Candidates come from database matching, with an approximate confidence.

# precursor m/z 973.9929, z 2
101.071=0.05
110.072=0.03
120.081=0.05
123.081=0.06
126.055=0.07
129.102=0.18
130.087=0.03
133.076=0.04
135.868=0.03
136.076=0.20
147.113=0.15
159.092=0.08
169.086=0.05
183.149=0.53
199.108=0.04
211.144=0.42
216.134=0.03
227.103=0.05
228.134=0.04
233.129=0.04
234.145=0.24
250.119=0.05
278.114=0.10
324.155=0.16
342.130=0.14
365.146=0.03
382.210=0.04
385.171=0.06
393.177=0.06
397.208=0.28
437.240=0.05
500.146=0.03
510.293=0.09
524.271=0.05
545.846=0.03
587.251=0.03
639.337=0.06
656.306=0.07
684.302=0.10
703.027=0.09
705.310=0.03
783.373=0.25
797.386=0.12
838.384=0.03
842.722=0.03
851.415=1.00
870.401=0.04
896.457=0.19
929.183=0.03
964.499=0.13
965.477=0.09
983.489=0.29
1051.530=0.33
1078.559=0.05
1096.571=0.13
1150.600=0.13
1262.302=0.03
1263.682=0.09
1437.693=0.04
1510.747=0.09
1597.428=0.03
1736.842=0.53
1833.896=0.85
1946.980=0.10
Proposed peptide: IPPESC[Carbamidomethyl]LVSIPDEIYSK (confidence 99%)
Modified residues: carbamidomethylation on C6; Formula: C87H139N19O29S; Calculated monoisotopic mass: 1945.9707 Da; Precursor mass error: +0.3 ppm; Backbone bonds with an ion: 14 of 16; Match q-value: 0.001; Neutral mass: 1945.971 Da
Assignments:
y1-H2O	129.102
y1-NH3	130.087
immonium Y	136.076
y1	147.113
a2	183.149
int(PE-CO)	199.108
b2	211.144
y2-H2O	216.134
int(PE)	227.103
y2	234.145
int(PPE)	324.155
int(PDE)	342.130
y3	397.208
b4	437.240
y4	510.293
b5	524.271
int(PESC[Carbamidomethyl]L)	587.251
y5	639.337
a6	656.306
b6	684.302
int(PDEIYS)	705.310
b7	797.386
y7	851.415
b8	896.457
y8	964.499
prec-NH3^2	965.477
b9	983.489
y9	1051.530
b10-H2O	1078.559
b10	1096.571
y10	1150.600
y11	1263.682
b13	1437.693
y13	1510.747
y15	1736.842
y16	1833.896
prec	1946.980

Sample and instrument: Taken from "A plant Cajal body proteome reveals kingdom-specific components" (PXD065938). Material from Nicotiana benthamiana was analysed. The proteins were cleaved with trypsin. Note that fragments of known charge are reported as if singly charged.